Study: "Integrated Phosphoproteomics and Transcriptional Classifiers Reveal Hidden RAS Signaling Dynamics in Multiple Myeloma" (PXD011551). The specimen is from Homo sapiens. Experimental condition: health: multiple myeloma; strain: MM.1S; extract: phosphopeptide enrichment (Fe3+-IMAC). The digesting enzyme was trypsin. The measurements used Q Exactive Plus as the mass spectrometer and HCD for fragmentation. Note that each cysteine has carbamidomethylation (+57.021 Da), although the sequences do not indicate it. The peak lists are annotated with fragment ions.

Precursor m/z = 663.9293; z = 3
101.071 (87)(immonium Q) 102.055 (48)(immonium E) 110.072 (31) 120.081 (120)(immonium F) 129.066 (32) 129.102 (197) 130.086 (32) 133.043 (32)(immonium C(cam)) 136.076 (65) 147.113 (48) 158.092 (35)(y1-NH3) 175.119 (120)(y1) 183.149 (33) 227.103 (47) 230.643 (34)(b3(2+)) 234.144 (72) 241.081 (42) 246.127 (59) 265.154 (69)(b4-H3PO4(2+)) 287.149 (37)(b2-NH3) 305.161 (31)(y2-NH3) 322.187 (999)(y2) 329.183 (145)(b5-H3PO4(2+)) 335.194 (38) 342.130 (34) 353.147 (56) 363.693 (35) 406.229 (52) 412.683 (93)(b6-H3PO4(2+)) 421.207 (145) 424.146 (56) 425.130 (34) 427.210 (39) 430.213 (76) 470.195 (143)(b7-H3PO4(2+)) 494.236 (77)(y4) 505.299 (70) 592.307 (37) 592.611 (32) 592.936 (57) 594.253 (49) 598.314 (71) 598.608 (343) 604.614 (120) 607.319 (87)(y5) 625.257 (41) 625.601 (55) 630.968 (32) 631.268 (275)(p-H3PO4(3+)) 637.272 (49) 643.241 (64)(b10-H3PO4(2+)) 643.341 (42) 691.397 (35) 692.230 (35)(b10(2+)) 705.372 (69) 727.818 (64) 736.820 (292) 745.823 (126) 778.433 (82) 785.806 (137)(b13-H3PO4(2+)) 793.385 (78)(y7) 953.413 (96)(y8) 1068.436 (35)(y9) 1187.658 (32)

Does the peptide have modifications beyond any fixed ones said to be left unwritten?
Yes, namely phosphorylation on S4 and phosphorylation on S6.

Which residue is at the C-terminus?
Residue: arginine (R).

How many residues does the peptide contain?
Number of residues: 15.

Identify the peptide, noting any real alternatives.
FRRS[Phospho]QS[Phospho]DCGELGDFR
Match probability: 99%